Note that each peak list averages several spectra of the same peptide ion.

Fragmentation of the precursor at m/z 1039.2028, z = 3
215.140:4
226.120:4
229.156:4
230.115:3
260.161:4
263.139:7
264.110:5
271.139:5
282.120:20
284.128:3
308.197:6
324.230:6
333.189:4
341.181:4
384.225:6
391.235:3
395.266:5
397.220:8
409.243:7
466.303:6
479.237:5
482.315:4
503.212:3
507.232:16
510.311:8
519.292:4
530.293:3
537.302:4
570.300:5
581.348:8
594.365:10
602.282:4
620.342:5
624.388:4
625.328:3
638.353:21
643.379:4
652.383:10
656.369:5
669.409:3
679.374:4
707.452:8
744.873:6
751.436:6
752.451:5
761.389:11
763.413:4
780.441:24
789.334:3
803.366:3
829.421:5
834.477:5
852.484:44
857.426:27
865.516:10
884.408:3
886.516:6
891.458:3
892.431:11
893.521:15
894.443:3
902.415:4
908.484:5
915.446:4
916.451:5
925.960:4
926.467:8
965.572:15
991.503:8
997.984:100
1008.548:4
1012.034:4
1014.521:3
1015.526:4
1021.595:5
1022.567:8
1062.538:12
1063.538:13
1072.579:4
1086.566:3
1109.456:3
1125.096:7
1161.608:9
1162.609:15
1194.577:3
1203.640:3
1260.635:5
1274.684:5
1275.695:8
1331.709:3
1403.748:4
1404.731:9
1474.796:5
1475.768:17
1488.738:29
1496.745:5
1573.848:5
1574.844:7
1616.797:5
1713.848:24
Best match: TDSAQVAEIVAVMGN[Deamidated]ASVASRDLKIEQSPK
Estimated confidence: 0.60
Runners-up: HYPLMKVISAQQAISALKYMVDGEIYF (0.05)
What each peak is, assuming the first:
- b5, 503.212
- b6, 602.282
- b9, 915.446
- b10, 1014.521
- y5-H2O, 570.300
- y17-NH3(2+), 892.431

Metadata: The sample was obtained from Escherichia coli. Precursor fragmentation: HCD.